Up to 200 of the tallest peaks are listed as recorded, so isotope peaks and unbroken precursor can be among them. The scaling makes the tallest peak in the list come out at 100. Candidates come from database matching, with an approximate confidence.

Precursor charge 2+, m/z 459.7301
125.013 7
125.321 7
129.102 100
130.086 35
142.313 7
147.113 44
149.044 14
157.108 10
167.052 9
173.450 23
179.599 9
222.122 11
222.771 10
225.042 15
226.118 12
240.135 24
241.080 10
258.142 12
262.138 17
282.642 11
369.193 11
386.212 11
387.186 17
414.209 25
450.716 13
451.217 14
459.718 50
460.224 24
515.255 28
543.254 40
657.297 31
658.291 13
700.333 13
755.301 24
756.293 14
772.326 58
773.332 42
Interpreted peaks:
y1	147.11
b2	258.14
b4	515.26
y1-H2O	129.10
y1-NH3	130.09
y3-NH3	387.19
b2-H2O	240.14
prec-H2O++	450.72
prec-NH3++	451.22
Best candidate: EKQEQEK
Chance of being right: 40%
Could also be: KEEQEQK 15%
More than one sequence is compatible with the scan.

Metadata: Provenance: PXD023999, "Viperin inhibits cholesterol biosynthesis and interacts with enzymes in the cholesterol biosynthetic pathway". Biological source: Homo sapiens. Experimental condition: strain: HEK293T; material: cells; genotype: 3x-FLAG empty vector; treatment: anti-FLAG pull-down; extract: anti-FLAG immunoprecipitation. The protease here was trypsin. Recorded with HCD fragmentation (instrument: Orbitrap Fusion).